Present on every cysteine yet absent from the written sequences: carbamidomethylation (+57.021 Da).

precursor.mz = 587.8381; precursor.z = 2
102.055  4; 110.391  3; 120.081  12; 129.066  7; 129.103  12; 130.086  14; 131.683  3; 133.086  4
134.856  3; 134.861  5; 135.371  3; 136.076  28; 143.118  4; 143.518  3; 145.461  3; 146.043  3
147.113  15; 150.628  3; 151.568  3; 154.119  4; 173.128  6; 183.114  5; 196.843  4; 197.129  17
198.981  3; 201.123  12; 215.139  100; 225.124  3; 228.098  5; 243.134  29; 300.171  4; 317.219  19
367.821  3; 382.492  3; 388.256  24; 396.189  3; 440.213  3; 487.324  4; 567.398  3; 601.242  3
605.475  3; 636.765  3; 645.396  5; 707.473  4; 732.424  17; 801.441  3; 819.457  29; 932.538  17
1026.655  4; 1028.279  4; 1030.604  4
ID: EIISSASVAGLK - 99%
Mass error: +1.0 ppm
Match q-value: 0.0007
From protein: Cullin-associated NEDD8-dissociated protein 1 (Cand1, Q6ZQ38)
Species: Mus musculus
Neutral mass: 1173.662 Da
Order not shown by the fragments: E1-I2, A6-S7, G10-L11
Annotation:
102.055  4 a1; 110.391  3 ?; 120.081  12 ?; 129.066  7 internal-AG; 129.103  12 y1-H2O; 130.086  14 y1-NH3; 131.683  3 ?; 133.086  4 ?
134.856  3 ?; 134.861  5 ?; 135.371  3 ?; 136.076  28 ?; 143.118  4 ?; 143.518  3 ?; 145.461  3 ?; 146.043  3 ?
147.113  15 y1; 150.628  3 ?; 151.568  3 ?; 154.119  4 ?; 173.128  6 internal-IS-CO; 183.114  5 internal-IS-H2O; 196.843  4 ?; 197.129  17 ?
198.981  3 ?; 201.123  12 internal-IS; 215.139  100 a2; 225.124  3 b2-H2O; 228.098  5 ?; 243.134  29 b2; 300.171  4 ?; 317.219  19 y3
367.821  3 ?; 382.492  3 ?; 388.256  24 y4; 396.189  3 ?; 440.213  3 ?; 487.324  4 y5; 567.398  3 ?; 601.242  3 ?
605.475  3 ?; 636.765  3 ?; 645.396  5 y7; 707.473  4 ?; 732.424  17 y8; 801.441  3 y9-H2O; 819.457  29 y9; 932.538  17 y10
1026.655  4 ?; 1028.279  4 ?; 1030.604  4 ?

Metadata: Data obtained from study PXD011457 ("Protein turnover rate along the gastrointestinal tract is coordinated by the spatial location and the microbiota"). Sample species: Mus musculus. Recorded for this sample: treatment: germ-free. Protease: trypsin. The fragments were produced by HCD.